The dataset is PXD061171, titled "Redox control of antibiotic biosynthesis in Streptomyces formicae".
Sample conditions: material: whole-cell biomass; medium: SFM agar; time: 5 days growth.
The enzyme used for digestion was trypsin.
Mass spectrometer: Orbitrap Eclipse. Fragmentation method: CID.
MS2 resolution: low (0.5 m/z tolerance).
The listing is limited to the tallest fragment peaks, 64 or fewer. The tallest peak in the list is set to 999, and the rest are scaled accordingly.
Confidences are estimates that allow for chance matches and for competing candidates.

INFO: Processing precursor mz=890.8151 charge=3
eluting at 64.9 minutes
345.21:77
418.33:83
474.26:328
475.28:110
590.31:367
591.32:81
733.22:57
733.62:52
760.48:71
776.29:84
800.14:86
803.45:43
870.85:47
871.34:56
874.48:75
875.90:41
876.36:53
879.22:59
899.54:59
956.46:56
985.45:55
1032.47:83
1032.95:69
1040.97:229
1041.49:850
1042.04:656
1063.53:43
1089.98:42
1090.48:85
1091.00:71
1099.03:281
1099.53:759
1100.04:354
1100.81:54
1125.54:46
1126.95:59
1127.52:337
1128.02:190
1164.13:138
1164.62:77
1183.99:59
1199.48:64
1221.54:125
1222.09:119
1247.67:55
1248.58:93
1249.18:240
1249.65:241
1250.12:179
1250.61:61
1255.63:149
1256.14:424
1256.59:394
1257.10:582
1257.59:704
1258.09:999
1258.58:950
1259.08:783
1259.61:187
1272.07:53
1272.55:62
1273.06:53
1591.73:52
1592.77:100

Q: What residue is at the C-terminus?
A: R = arginine.

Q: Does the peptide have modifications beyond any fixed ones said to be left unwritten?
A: Yes. Present: a TMTpro tag on the N-terminus.

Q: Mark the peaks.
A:
- 345.21: y_3 +AVR
- 474.26: y_4 +E
- 803.45: y_7 +TLD
- 1125.54: y_11
- 1591.73: y_16
- 1040.97: y_20^2
- 1127.52: y_22^2 +GD
- 418.33: b_1 +[+304.2071]-L
- 590.31: b_3 +GD
- 760.48: b_5 +AV
- 1042.04: b_18^2
- 1099.53: b_19^2 +D
- 776.29: b_20^3 +E
- 800.14: b_21^3 +A
- 1248.58: b_22^2 +V
- 591.32: b_3 M+1

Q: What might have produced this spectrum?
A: [+304.2071]-LGDAVYRPGQLAGGHATLDEAVR (0.99)

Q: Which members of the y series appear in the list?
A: y3, y4, y7, y11, y16, y20 and y22.

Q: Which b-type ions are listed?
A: b1, b3, b5, b18, b19, b20, b21 and b22.